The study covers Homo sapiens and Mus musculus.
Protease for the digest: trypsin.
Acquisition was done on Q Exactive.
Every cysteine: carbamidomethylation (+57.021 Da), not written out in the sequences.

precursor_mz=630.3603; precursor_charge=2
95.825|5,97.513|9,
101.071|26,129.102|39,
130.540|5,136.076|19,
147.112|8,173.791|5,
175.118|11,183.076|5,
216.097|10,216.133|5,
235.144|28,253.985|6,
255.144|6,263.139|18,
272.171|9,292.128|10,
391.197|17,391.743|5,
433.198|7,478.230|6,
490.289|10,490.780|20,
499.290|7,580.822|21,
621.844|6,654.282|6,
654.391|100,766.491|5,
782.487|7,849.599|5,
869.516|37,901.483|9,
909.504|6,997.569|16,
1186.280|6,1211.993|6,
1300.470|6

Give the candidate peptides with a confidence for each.
1. VYQSKPATLPR 0.99

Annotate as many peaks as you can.
101.071 [imm(Q)], 136.076 [imm(Y)], 175.118 [y1], 216.097 [int. QS], 216.133 [int. SK], 235.144 [a2], 255.144 [y2-17], 263.139 [b2], 272.171 [y2], 292.128 [int. YQ], 391.197 [b3], 391.743 [y7^2+], 478.230 [b4], 490.289 [y9-18^2+], 490.780 [y9-17^2+], 499.290 [y9^2+], 580.822 [y10^2+], 621.844 [parent-17^2+], 654.391 [y6], 782.487 [y7], 869.516 [y8], 997.569 [y9]

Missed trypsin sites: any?
No, none.